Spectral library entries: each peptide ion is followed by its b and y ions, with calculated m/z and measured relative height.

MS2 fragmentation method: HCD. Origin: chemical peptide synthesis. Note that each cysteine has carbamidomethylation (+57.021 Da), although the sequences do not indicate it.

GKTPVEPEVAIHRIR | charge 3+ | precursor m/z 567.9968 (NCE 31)
175.12 44 y1
186.12 282 b2
242.15 39 b5 2+
287.17 132 b3
432.78 22 y7 2+
545.83 148 y9 2+
610.35 94 y10 2+
659.88 51 y11 2+
708.41 999 y12 2+
758.93 385 y13 2+

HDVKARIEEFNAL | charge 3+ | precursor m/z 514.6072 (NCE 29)
132.10 544 y1
203.14 165 y2
253.09 218 b2
352.16 43 b3
475.26 60 b8 2+
496.26 81 y8 2+
539.79 216 b9 2+
613.32 351 b10 2+
670.34 999 b11 2+
705.86 426 b12 2+

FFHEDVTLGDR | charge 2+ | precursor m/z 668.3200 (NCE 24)
175.12 40 y1
290.15 5 y2
295.14 21 b2
347.17 27 y3
432.20 141 b3
460.25 18 y4
521.25 999 y9 2+
561.25 52 b4
561.30 59 y5
594.79 136 y10 2+
660.37 53 y6
676.27 36 b5
775.39 109 y7
876.39 11 b7
904.44 195 y8
989.47 11 b8
1041.50 92 y9
1046.49 3 b9
1161.52 19 b10
1188.56 3 y10

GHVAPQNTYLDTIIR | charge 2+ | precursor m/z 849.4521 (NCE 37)
175.12 105 y1
195.09 999 b2
288.20 24 y2
294.16 681 b3
365.19 153 b4
401.29 11 y3
502.33 316 y4
617.36 39 y5
730.45 37 y6
893.51 53 y7
994.56 55 y8
1108.60 85 y9
1236.66 41 y10
1333.71 599 y11
1404.75 248 y12
1503.82 99 y13

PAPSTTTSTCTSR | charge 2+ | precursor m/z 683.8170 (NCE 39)
169.10 438 b2
175.12 241 y1
599.77 153 y11 2+
624.28 183 y5
711.31 523 y6
812.36 700 y7
913.40 757 y8
1014.45 614 y9
1101.48 999 y10
1198.54 787 y11

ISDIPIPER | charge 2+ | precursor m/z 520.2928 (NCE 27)
175.12 13 y1
201.12 111 b2
306.18 39 y5 2+
316.15 389 b3
362.72 15 y6 2+
429.23 59 b4
514.30 16 y4
526.29 16 b5
611.35 999 y5
639.37 5 b6
724.44 56 y6
839.46 126 y7
926.49 99 y8

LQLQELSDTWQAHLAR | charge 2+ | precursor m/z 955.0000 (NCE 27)
175.12 178 y1
242.15 999 b2
246.16 239 y2
355.23 269 b3
359.24 258 y3
483.29 106 b4
496.30 322 y4
567.34 289 y5
612.34 244 b5
695.39 220 y6
713.86 23 y12 2+
725.42 109 b6
777.89 133 y13 2+
812.45 36 b7
834.43 573 y14 2+
881.47 248 y7
898.46 108 y15 2+
927.48 81 b8
982.52 353 y8
1028.53 38 b9
1097.55 316 y9
1184.58 849 y10
1297.66 504 y11
1426.71 473 y12
1550.76 42 b13
1554.77 259 y13
1663.84 42 b14
1667.85 192 y14

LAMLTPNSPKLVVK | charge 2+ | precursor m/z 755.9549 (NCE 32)
147.11 114 y1
185.13 272 b2
246.18 101 y2
316.17 354 b3
345.25 25 y3
429.25 64 b4
458.33 26 y4
491.31 225 y9 2+
530.30 63 b5
541.83 134 y10 2+
598.37 29 y11 2+
663.89 72 y12 2+
683.48 137 y6
699.41 26 y13 2+
770.51 92 y7
884.56 59 y8
981.61 999 y9
1082.66 367 y10
1166.66 25 b11
1195.74 111 y11
1265.73 32 b12
1326.78 38 y12
1364.80 20 b13

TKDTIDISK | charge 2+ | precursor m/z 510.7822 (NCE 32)
147.11 579 y1
230.15 319 b2
234.14 328 y2
345.18 121 b3
347.23 178 y3
460.26 264 y8 2+
462.26 210 y4
559.31 92 b5
674.34 155 b6
676.39 293 y6
791.41 999 y7